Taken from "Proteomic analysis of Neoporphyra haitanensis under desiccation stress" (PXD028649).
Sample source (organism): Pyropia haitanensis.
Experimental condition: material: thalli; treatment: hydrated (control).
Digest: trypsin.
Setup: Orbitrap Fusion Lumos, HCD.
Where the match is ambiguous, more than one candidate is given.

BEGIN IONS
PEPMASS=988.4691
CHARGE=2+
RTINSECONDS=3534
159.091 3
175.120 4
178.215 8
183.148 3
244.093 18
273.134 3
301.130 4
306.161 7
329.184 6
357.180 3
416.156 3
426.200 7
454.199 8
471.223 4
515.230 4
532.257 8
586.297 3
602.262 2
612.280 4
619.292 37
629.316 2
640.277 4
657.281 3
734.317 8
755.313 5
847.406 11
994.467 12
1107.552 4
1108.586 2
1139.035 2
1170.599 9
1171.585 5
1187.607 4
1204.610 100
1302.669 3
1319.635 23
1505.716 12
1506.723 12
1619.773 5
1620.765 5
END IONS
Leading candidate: AGDLNWDPLFLDSPEMR
How sure: 0.99
Calculated mass: 1974.9146 Da; Cleavages seen: 13 of 16; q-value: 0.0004; Protein: Uncharacterized protein (I4F81_008211, A0ACC3C5V3); Neutral mass: 1974.924 Da; Residues the ladder does not order: A1-D3, P14-E15
Annotated peaks:
- y1, 175.120
- y2, 306.161
- y4, 532.257
- y5, 619.292
- y6, 734.317
- y7, 847.406
- y8, 994.467
- y9, 1107.552
- y10, 1204.610
- y11, 1319.635
- y12, 1505.716
- y13, 1619.773
- b3, 244.093
- b4, 357.180
- b5, 471.223
- y4-NH3, 515.230
- y5-NH3, 602.262
- b5-NH3, 454.199
- b6-NH3, 640.277
- b7-NH3, 755.313
- a4, 329.184
- int NW-CO, 273.134
- int NW, 301.130
- int NWD, 416.156
- W immonium, 159.091
- y12 M+1, 1506.723
- y13 M+1, 1620.765